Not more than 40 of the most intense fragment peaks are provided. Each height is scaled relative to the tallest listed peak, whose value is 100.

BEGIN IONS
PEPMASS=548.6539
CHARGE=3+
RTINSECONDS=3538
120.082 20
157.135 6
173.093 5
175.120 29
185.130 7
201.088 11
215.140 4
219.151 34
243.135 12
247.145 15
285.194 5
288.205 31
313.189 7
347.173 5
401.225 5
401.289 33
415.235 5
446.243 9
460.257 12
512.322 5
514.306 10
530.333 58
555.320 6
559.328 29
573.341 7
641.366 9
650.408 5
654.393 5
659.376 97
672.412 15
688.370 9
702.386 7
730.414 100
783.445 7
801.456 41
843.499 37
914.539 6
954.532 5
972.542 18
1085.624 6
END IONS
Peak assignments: 175.120 y1+ +R, 288.205 y2+ +L, 401.289 y3+ +L, 530.333 y4+ +E, 659.376 y5+ +E, 730.414 y6+ +A, 843.499 y7+ +L, 972.542 y8+ +E, 1085.624 y9+ +L, 247.145 b2+ +VF, 446.243 b5+ +AGA, 559.328 b6+ +L, 672.412 b7+ +L, 801.456 b8+ +E, 914.539 b9+ +L, 512.322 y4-H2O+, 641.366 y5-H2O+, 954.532 y8-H2O+, 783.445 b8-H2O+, 219.151 a2+, 157.135 int. AL-CO, 173.093 int. AE-CO, 185.130 int. AL, 201.088 int. AE, 215.140 int. LE-CO, 243.135 int. LE, 313.189 int. AGAL, 347.173 int. FAGA, 120.082 imm. F
Ranking:
  VFAGALLELAEELLR (prob. 0.99)
Calculated monoisotopic mass: 1642.9294 Da | Mass error: +6.4 ppm | Intensity explained: 90% | Source protein: T-complex protein 1 subunit theta (CCT8, P50990) | Protein positions: 106-120 | Organism: Homo sapiens | Neutral mass: 1642.940 Da | Order not fixed by the main ion series: V1-F2, A3-A5

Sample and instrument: Species sampled: Homo sapiens. Fragmented by HCD.